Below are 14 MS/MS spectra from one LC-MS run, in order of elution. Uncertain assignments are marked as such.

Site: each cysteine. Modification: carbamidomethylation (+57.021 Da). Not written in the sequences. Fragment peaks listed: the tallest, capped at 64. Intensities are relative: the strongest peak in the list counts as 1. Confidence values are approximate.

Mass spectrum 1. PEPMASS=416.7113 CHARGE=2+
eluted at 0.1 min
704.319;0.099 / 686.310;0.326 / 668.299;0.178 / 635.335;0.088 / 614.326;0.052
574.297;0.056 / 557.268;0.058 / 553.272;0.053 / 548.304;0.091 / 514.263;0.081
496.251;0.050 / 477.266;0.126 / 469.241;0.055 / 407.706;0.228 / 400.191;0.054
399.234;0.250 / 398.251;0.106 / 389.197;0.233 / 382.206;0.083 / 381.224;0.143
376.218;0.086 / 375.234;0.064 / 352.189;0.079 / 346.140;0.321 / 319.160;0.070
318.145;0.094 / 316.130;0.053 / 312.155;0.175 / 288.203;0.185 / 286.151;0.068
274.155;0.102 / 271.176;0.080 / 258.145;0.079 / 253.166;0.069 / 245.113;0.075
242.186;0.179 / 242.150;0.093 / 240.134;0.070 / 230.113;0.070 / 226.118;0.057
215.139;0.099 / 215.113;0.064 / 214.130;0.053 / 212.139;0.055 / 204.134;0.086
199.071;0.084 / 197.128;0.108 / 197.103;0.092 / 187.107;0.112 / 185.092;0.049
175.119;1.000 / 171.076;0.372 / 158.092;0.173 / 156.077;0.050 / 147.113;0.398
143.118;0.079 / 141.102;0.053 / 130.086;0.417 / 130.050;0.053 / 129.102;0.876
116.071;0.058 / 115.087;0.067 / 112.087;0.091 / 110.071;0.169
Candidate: KEQQDGK, probability 70%
Assigned peaks: 147.11: y(1) | 204.13: y(2) | 319.16: y(3) | 704.32: y(6) | 258.15: b(2) | 514.26: b(4) | 686.31: b(6) | 129.10: y(1)-H2O | 130.09: y(1)-NH3 | 187.11: y(2)-NH3 | 557.27: y(5)-H2O | 240.13: b(2)-H2O | 496.25: b(4)-H2O | 668.30: b(6)-H2O | 407.71: precursor-H2O(2+)

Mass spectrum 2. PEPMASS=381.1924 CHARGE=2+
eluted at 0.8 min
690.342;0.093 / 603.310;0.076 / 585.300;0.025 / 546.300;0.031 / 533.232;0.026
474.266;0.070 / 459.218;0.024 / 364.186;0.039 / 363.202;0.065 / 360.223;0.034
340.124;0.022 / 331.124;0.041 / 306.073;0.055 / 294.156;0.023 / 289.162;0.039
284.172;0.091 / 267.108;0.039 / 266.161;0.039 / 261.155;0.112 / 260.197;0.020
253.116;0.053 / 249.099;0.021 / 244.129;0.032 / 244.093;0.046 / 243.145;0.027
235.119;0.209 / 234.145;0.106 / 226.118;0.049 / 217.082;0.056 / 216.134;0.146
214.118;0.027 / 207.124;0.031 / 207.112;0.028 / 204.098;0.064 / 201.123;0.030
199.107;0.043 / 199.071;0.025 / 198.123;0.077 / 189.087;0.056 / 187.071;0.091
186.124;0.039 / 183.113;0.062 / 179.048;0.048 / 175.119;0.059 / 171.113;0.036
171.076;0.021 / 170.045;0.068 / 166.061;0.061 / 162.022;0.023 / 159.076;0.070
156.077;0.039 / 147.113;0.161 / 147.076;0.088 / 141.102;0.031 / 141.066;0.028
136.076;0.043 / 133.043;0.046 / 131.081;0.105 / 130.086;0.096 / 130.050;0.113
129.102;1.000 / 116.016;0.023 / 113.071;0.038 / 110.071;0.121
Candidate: unknown

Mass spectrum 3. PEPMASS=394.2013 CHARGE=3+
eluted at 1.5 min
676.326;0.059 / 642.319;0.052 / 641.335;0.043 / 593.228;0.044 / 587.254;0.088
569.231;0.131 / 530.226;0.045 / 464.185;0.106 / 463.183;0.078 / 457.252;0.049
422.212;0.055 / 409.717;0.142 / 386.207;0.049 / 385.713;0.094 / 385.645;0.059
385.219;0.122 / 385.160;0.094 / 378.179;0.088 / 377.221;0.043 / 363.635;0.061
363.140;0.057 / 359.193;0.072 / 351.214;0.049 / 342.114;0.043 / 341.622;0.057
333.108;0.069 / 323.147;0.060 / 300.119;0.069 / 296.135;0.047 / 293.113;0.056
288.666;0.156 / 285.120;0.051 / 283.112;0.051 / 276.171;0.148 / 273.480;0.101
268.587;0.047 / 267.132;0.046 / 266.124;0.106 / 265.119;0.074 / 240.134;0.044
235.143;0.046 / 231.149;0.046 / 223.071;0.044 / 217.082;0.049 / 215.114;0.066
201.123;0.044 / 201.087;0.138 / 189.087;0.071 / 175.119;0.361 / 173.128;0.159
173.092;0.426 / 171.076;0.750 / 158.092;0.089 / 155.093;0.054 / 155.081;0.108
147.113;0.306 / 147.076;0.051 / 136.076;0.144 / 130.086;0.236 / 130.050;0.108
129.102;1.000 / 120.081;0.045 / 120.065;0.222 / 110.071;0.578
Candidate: no peptide assigned

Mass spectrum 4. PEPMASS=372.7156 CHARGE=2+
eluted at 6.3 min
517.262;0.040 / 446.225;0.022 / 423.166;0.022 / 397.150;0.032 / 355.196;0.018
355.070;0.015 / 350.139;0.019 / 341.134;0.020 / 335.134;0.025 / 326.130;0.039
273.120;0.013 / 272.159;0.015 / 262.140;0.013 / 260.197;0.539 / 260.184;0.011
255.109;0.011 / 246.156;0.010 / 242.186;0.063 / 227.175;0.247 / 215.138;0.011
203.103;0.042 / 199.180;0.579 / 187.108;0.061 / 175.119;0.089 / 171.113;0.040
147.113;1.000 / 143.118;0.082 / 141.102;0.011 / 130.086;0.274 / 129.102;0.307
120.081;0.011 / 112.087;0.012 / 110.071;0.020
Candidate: KVPSADK, probability 50%
Assigned peaks: 147.11: y(1) | 262.14: y(2) | 517.26: y(5) | 129.10: y(1)-H2O | 130.09: y(1)-NH3 | 355.20: internal VPSA

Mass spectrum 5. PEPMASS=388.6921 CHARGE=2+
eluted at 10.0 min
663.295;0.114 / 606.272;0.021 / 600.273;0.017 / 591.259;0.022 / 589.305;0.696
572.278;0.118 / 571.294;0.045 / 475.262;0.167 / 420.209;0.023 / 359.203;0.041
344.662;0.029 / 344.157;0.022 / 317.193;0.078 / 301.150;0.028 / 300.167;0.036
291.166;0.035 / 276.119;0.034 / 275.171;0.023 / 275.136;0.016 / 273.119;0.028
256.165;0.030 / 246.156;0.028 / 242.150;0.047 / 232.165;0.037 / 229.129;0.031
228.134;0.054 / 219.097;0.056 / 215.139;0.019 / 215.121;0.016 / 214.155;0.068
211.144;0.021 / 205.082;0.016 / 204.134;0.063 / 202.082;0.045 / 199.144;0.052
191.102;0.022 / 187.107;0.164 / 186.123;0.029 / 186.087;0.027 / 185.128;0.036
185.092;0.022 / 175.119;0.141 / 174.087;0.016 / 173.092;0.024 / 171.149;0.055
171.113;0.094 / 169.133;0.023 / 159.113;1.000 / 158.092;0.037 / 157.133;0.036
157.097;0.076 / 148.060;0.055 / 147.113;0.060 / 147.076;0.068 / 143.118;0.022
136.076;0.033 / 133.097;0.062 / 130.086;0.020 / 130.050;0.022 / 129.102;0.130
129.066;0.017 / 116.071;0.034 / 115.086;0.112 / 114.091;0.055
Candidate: LGAECAR, probability 65%
Assigned peaks: 175.12: y(1) | 246.16: y(2) | 606.27: y(5) | 171.11: b(2) | 242.15: b(3) | 158.09: y(1)-NH3 | 229.13: y(2)-NH3 | 143.12: a(2) | 214.16: a(3)

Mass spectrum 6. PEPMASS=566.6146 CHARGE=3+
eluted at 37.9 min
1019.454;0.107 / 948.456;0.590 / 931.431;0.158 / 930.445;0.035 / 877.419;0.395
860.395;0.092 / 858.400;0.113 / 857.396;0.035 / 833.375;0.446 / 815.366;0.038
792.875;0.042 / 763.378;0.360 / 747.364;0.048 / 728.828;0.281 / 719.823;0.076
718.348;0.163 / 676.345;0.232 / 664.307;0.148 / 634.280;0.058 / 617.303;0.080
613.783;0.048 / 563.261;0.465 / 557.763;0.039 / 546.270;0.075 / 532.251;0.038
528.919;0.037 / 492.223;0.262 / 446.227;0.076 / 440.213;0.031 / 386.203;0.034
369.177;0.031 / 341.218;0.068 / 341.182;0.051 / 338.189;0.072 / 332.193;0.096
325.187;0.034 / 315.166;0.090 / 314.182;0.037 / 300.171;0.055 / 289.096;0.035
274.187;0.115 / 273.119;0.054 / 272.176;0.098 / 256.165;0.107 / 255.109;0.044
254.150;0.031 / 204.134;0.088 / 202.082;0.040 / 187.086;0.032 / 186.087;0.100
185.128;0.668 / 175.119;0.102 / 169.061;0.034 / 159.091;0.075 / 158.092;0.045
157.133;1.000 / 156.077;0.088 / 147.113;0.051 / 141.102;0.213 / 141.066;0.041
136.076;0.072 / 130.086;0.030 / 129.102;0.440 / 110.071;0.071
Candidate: IKETYGDTDAICRR, probability 90%
Assigned peaks: 175.12: y(1) | 338.19: y(5)(2+) | 446.23: y(7)(2+) | 532.25: y(9)(2+) | 613.78: y(10)(2+) | 664.31: y(11)(2+) | 728.83: y(12)(2+) | 792.88: y(13)(2+) | 528.92: y(13)(3+) | 158.09: y(1)-NH3 | 719.82: y(12)-H2O(2+) | 136.08: Imm-Y

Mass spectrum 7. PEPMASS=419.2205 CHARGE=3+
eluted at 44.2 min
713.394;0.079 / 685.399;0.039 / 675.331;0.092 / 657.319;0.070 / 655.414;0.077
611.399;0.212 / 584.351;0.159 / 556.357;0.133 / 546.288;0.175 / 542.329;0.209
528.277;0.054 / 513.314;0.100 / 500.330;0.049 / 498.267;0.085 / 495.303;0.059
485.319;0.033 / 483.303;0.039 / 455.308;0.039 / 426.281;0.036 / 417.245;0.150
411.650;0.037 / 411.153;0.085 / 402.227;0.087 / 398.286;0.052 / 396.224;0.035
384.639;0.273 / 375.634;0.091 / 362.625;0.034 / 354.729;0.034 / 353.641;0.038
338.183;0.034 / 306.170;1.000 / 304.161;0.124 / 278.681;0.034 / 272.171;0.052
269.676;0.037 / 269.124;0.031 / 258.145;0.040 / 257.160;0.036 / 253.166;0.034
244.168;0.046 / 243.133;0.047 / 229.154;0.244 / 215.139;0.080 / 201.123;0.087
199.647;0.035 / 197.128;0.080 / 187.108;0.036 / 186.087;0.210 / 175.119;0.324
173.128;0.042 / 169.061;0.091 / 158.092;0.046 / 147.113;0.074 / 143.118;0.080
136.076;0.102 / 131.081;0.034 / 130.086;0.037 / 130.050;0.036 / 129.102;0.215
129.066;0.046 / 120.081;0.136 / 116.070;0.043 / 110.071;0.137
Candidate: not identified

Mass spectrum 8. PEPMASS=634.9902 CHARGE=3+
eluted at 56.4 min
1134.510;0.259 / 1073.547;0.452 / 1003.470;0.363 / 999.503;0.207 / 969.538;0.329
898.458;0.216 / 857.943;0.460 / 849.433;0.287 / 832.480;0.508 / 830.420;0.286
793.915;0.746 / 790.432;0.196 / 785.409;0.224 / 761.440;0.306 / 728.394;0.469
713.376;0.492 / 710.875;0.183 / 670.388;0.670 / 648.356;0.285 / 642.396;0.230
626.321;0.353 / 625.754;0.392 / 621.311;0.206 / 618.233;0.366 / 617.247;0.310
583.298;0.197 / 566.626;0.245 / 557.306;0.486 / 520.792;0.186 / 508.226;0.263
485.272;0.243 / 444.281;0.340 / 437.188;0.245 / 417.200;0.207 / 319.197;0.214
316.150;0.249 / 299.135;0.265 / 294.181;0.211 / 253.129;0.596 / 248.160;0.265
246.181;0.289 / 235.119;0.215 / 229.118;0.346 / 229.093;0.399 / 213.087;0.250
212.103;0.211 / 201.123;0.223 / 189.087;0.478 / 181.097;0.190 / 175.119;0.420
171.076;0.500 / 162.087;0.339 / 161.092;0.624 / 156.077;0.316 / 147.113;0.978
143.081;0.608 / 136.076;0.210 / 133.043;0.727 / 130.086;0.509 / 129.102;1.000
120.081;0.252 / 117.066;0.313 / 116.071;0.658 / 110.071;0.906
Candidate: none found

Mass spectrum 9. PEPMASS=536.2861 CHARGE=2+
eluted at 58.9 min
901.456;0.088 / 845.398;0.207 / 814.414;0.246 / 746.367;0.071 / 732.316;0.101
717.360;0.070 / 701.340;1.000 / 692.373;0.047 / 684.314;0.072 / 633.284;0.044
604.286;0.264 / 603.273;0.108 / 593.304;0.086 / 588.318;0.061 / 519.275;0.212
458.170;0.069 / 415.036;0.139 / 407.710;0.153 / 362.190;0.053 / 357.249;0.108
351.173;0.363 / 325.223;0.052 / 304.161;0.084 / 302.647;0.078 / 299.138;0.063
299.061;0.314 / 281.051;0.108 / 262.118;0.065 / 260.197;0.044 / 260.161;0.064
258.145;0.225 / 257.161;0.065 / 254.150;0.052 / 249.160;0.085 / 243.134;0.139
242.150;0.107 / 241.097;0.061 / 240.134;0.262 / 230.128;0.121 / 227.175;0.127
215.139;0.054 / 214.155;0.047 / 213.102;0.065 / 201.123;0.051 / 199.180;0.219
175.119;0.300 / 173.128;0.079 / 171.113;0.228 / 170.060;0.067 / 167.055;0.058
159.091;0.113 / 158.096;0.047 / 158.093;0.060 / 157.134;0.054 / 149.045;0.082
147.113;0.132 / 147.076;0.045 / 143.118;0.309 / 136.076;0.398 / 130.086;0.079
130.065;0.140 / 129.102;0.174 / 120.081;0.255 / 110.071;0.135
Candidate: no reliable match

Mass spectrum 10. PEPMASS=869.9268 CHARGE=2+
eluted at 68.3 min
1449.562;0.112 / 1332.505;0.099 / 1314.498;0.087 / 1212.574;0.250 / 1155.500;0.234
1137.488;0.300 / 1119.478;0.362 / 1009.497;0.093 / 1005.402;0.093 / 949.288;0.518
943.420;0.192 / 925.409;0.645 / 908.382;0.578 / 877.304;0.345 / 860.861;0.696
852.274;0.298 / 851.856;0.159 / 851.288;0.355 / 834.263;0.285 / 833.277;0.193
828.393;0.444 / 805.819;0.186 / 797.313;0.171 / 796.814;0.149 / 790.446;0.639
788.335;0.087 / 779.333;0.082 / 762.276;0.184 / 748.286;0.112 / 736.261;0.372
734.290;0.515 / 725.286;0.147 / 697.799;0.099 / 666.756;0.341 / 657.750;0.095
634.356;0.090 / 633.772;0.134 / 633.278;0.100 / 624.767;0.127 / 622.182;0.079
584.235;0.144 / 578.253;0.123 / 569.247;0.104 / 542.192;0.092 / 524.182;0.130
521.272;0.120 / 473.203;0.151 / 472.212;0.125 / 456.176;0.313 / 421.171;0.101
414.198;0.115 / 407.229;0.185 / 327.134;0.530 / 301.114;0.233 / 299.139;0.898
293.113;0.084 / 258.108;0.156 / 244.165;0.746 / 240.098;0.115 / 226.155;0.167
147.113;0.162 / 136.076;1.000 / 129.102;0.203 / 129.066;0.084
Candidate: no peptide assigned

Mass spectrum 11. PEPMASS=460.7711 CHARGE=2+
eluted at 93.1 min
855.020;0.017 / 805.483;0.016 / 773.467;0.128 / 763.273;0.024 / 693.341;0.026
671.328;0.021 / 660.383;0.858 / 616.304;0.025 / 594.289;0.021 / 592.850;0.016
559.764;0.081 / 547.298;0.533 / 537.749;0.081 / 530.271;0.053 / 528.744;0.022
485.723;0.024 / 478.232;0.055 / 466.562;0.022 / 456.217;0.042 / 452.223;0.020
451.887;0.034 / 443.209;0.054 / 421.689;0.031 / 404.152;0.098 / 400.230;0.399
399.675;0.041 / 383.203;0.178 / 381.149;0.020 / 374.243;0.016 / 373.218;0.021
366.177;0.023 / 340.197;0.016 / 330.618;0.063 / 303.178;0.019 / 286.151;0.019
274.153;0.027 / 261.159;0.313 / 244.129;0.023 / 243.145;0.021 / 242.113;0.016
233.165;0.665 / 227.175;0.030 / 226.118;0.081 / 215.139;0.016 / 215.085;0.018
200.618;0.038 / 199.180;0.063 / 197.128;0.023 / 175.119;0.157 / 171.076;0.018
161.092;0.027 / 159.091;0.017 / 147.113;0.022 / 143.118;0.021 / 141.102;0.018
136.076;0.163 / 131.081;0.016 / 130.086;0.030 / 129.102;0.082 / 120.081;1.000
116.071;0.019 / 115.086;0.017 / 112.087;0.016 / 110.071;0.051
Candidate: FLIFPQR, probability 95%
Assigned peaks: 175.12: y(1) | 303.18: y(2) | 400.23: y(3) | 547.30: y(4) | 274.15: y(4)(2+) | 660.38: y(5) | 773.47: y(6) | 261.16: b(2) | 374.24: b(3) | 286.15: y(2)-NH3 | 383.20: y(3)-NH3 | 530.27: y(4)-NH3 | 233.17: a(2) | 199.18: internal LI-CO | 226.12: internal PQ | 227.18: internal LI | 112.09: Imm-R-NH3 | 120.08: Imm-F

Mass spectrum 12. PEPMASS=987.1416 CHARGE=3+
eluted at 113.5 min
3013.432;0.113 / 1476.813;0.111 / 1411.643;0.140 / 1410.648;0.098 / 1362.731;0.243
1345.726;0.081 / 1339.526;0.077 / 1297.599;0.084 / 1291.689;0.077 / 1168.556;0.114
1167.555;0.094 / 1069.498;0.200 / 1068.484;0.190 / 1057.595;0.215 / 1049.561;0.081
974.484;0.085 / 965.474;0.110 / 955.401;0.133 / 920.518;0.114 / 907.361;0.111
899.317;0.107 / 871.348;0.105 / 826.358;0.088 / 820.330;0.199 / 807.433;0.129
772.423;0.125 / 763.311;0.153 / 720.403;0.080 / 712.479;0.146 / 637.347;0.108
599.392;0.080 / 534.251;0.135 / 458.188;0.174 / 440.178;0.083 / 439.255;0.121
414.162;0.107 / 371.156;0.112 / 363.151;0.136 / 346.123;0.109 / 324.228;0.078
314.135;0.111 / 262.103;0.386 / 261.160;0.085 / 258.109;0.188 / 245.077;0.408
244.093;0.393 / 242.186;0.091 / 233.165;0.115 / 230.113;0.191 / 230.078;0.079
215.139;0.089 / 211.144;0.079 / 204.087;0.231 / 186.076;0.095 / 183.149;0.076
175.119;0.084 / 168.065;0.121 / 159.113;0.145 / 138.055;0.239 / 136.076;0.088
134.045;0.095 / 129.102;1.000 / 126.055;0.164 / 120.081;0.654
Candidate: unidentified

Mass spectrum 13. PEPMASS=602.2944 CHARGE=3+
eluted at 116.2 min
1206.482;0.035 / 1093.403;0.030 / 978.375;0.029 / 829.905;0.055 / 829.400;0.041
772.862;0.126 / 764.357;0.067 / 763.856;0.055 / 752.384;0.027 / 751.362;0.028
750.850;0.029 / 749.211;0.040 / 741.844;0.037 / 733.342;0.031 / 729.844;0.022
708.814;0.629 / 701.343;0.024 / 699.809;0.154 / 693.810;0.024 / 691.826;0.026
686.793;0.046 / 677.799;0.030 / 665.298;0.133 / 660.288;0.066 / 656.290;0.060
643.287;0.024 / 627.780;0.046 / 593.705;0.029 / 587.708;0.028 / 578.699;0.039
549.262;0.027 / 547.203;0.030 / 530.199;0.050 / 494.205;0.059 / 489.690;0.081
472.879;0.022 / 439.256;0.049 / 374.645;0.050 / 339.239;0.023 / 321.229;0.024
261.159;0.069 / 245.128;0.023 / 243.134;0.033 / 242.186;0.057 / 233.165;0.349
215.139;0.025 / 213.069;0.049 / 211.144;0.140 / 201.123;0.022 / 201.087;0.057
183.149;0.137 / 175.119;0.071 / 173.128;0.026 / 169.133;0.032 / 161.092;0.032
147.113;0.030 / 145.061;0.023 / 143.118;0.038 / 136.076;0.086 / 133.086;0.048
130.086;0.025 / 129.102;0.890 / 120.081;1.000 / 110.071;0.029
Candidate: unidentified

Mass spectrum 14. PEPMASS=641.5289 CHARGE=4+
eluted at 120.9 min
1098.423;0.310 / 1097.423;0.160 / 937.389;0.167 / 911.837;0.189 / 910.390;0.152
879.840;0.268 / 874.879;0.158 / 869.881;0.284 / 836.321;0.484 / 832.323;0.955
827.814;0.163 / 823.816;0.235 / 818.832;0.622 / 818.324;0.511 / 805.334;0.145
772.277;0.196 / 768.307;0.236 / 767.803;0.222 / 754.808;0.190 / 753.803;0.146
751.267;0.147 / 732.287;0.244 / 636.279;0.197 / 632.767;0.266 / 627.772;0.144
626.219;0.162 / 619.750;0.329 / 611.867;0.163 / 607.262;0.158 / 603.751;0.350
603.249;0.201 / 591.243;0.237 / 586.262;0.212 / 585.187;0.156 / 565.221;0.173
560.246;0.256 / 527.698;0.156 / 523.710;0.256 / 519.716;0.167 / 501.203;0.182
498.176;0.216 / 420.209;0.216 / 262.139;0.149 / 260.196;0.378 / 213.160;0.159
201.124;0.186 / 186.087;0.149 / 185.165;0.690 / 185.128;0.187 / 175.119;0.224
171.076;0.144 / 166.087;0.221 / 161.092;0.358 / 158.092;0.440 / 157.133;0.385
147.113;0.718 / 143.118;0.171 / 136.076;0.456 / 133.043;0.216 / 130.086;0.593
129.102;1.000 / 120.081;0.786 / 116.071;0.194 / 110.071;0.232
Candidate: unidentified

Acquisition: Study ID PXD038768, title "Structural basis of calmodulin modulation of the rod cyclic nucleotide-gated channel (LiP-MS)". The sample derives from Bos taurus. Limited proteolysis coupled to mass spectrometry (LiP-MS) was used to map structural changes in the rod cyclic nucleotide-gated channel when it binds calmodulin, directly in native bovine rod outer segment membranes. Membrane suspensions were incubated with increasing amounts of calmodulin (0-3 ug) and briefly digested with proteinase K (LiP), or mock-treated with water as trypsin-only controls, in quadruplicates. Rod outer segments in LiP buffer, calmodulin titration, 5 min proteinase K or water, boiled, deoxycholate, TCEP/iodoacetamide, trypsin/Lys-C, C18 cleanup; Easy-nLC 1200 C18 120 min gradient, Orbitrap Exploris 480, 41-window DIA; pooled DDA for library. The sample: material: rod outer segment membranes. The sample was digested using trypsin. MS/MS on Orbitrap Exploris 480, fragmentation by HCD.